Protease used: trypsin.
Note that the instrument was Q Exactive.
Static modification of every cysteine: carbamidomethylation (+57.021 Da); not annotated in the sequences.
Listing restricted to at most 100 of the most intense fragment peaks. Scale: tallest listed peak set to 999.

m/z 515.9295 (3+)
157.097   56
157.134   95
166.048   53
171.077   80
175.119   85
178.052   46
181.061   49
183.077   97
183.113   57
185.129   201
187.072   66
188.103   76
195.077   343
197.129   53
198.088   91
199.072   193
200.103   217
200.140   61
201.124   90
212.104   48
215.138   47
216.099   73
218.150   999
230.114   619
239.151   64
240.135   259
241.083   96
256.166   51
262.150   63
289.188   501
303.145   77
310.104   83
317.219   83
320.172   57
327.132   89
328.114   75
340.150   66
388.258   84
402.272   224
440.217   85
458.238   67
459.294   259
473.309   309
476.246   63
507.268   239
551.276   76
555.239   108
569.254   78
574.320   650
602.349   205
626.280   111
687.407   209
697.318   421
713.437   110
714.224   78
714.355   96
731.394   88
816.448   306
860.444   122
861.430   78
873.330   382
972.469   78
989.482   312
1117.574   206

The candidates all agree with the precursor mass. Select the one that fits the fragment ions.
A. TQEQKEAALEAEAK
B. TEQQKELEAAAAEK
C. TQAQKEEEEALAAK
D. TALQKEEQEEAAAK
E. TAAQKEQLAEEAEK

Option C: TQAQKEEEEALAAK.

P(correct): 99%
Peak annotations:
200.140 y2-H2O
201.124 y2-NH3
212.104 b2-H2O
218.150 y2
230.114 b2
256.166 internal ALA
289.188 y3
402.272 y4
473.309 y5
602.349 y6
731.394 y7
860.444 y8
989.482 y9
1117.574 y10